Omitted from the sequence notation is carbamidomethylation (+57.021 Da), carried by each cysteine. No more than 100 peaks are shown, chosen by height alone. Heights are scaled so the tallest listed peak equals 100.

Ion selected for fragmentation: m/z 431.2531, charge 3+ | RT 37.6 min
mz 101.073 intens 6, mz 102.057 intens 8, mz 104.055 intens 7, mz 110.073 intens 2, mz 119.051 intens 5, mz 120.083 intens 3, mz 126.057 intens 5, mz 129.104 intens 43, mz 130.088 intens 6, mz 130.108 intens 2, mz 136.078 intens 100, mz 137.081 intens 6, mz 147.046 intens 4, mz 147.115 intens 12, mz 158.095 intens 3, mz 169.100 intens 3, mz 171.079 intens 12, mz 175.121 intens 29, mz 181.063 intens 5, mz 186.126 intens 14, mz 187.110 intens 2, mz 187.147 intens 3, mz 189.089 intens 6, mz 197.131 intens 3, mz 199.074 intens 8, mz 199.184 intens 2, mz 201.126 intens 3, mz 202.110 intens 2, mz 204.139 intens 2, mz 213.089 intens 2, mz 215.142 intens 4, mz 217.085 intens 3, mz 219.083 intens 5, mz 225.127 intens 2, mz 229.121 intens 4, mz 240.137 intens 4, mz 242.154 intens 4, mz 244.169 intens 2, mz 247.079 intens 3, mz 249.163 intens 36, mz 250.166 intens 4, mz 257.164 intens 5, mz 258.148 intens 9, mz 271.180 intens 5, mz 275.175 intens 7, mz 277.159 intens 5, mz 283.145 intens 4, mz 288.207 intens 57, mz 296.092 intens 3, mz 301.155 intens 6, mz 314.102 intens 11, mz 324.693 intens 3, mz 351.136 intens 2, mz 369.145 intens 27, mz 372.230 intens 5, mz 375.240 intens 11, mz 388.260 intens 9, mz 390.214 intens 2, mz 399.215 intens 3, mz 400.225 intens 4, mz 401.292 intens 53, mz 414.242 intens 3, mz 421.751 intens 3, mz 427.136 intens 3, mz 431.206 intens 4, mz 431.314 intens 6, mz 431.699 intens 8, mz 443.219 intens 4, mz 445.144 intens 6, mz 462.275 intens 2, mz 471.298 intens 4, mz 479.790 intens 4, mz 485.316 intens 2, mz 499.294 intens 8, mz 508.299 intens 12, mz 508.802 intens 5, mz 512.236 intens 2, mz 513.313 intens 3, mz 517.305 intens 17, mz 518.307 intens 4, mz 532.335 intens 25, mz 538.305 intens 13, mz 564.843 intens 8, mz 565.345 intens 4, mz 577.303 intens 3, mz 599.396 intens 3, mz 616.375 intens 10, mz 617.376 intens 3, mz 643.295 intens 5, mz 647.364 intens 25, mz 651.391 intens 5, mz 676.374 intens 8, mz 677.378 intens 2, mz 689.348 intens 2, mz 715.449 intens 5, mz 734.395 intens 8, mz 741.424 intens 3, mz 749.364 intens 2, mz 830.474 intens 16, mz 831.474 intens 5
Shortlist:
1. YLGKDVVELQK (0.99)
Mods: none; Matched intensity: 45%; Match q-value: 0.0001; Protein: Ribonuclease Z (rnz, A0A2R8A0D5); Taxon: Carnobacterium divergens; Precursor neutral mass: 1290.737 Da; Residues the ladder does not order: none
Fragment annotation: 101.073 immonium Q, 102.057 immonium E, 129.104 y1-H2O, 130.088 y1-NH3, 130.108 y1-H2O 13C, 136.078 immonium Y, 137.081 immonium Y 13C, 147.115 y1, 249.163 a2, 250.166 a2 13C, 257.164 y2-H2O, 258.148 y2-NH3, 275.175 y2, 277.159 b2, 301.155 GKD internal, 388.260 y3, 400.225 GKDV internal, 414.242 LGKD internal, 443.219 DVVE internal, 462.275 b4, 479.790 y8(2+), 499.294 y4-H2O, 508.299 y9(2+), 508.802 y9(2+) 13C, 517.305 y4, 518.307 y4 13C, 564.843 y10(2+), 565.345 y10(2+) 13C, 577.303 b5, 616.375 y5, 617.376 y5 13C, 676.374 b6, 677.378 b6 13C, 715.449 y6, 830.474 y7, 831.474 y7 13C
Likely also present: ESDMILR [z=2] - 175.121 y1, 217.085 b2, 288.207 y2, 401.292 y3, 532.335 y4, 647.364 y5, 734.395 y6

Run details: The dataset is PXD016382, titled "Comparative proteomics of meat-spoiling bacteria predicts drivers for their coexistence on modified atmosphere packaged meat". Sample conditions: material: bacterial cells; medium: meat simulation medium; time: exponential growth phase. Proteolysis: trypsin. Fragment spectra were generated by HCD and measured on Q Exactive HF-X.